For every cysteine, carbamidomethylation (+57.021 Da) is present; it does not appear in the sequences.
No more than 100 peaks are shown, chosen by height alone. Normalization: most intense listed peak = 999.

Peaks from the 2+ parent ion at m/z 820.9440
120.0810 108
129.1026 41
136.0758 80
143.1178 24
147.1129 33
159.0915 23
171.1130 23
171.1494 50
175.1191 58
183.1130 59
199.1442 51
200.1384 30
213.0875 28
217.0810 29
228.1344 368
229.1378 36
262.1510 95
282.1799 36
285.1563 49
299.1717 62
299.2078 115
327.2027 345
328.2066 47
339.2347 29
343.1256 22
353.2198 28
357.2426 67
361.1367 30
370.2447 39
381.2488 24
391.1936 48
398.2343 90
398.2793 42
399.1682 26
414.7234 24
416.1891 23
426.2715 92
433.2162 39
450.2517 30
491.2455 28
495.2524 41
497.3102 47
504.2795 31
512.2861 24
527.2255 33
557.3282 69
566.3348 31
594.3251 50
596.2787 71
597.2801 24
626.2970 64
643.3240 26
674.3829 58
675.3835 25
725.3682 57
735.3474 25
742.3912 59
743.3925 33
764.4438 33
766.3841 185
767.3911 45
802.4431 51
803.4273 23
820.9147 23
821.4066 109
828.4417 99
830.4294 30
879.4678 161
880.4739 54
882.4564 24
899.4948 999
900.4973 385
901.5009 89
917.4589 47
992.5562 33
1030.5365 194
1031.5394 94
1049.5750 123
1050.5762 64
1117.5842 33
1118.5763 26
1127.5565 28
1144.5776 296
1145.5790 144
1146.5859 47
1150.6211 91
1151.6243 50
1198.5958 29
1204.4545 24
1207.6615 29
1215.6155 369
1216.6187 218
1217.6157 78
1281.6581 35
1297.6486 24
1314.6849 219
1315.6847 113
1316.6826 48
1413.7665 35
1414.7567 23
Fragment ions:
175.1191: y1
262.1510: y2
391.1936: y3
504.2795: y4
674.3829: y6
802.4431: y8
899.4948: y9
450.2517: y9^2+
1030.5365: y10
1144.5776: y11
1215.6155: y12
1314.6849: y13
228.1344: b3
327.2027: b4
426.2715: b5
497.3102: b6
742.3912: b8
1127.5565: y11-17
1198.5958: y12-17
1297.6486: y13-17
594.3251: b7-17
725.3682: b8-17
200.1384: a3
299.2078: a4
398.2793: a5
143.1178: internal-AV-28
171.1130: internal-AV
171.1494: internal-VV-28
199.1442: internal-VV
217.0810: internal-ES
285.1563: internal-VAN
299.1717: internal-GAGL
229.1378: b3 13C
328.2066: b4 13C
675.3835: y6 13C
743.3925: b8 13C
900.4973: y9 13C
901.5009: y9 13C2
1031.5394: y10 13C
1145.5790: y11 13C
1146.5859: y11 13C2
1216.6187: y12 13C
1217.6157: y12 13C2
1315.6847: y13 13C
1316.6826: y13 13C2
Suggested sequence: GAVVVANMPGAGLIESR (confident)
Chemical formula: C70H121N21O22S | Calculated mass: 1639.8716 Da | Explained intensity: 67% | Backbone bonds with an ion: 12 of 16 | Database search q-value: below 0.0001 | Measured neutral mass: 1639.873 Da

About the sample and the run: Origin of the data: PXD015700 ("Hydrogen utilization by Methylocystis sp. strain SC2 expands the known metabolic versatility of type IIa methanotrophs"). The sample comes from Methylocystis hydrogenophila. The sample: strain: SC2; material: cells. Enzyme used for proteolysis: trypsin. Instrument = Q Exactive.